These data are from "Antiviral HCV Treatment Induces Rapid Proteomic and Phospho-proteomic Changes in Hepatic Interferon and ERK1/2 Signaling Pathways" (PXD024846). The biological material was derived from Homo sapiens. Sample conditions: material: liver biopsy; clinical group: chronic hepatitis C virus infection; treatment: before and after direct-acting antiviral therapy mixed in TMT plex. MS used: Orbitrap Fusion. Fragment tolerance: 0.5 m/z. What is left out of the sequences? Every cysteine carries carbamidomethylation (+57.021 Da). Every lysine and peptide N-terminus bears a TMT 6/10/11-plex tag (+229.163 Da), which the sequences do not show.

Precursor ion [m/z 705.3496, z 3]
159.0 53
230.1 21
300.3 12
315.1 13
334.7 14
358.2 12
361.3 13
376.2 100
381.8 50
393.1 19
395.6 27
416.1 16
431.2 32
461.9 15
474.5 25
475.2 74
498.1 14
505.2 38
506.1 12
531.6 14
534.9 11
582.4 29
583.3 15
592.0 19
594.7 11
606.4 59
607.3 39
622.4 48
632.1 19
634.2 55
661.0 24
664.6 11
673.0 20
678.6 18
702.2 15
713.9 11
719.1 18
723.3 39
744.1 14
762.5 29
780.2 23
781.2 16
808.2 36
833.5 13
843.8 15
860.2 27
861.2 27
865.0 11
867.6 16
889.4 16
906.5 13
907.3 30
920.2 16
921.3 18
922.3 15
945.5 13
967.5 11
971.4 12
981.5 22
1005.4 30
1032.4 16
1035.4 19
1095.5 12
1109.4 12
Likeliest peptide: QM[Oxidation]SS[Phospho]FVQNGSTFVK
Chance of being right: 0.60
Could also be: QM[Oxidation]S[Phospho]SFVQNGSTFVK (prob. 0.35)
Same sequence; the site is what is uncertain.
Protein match: Glycogen debranching enzyme (AGL, P35573)
Peak identities (best match): y1 at 376.2 | y2 at 475.2 | y3 at 622.4 | y4 at 723.3 | y6 at 867.6 | y7 at 981.5 | y10++ at 678.6 | b1 at 358.2 | b2 at 505.2 | b6 at 1005.4 | b6-H3PO4 at 907.3 | precursor-H3PO4+++ at 673.0 | b2 M+1 at 506.1